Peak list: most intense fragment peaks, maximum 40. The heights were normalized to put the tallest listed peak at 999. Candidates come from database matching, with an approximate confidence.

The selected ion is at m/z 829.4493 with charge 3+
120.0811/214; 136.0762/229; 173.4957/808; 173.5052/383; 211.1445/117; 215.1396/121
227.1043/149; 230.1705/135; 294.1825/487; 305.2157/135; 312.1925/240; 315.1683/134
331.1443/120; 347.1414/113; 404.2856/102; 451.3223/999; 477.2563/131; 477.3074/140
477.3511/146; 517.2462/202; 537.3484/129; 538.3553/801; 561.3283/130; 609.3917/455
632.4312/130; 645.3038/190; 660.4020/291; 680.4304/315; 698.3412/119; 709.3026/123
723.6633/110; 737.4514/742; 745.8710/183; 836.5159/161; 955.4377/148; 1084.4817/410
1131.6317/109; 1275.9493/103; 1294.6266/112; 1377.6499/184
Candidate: VSQMAQYFEPLTLAAVGAASK[TMTpro]
Match confidence: secure
PTMs: a TMTpro tag on K21
Theoretical neutral mass: 2485.3211 Da
Measured neutral mass: 2485.326 Da
Order taken from the database: V1-Q3, M4-A5, Y7-F8, P10-L11, T12-A15
Ion assignments:
451.3223 y1
538.3553 y2
737.4514 y5
294.1825 int(PLT-18)
609.3917 y3
1084.4817 b9
680.4304 y4
312.1925 int(PLT)
136.0762 Y immonium
120.0811 F immonium
517.2462 b5
645.3038 b6
1377.6499 b12-18
836.5159 y6
227.1043 int(EP)
955.4377 b8
305.2157 cleaved tag
315.1683 b3
215.1396 int(LT)
331.1443 int(QMA)
211.1445 int(PL)
347.1414 int(SQM)
1294.6266 b11

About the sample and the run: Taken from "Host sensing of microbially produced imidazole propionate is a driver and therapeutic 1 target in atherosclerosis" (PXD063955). This sample is of Mus musculus origin. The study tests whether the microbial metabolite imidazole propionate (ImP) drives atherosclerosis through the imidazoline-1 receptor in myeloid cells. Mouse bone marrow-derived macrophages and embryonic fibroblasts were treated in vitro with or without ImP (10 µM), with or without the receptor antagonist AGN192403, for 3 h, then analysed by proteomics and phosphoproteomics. Peptides were generated by digestion with trypsin. MS/MS on Orbitrap Fusion, fragmentation by HCD.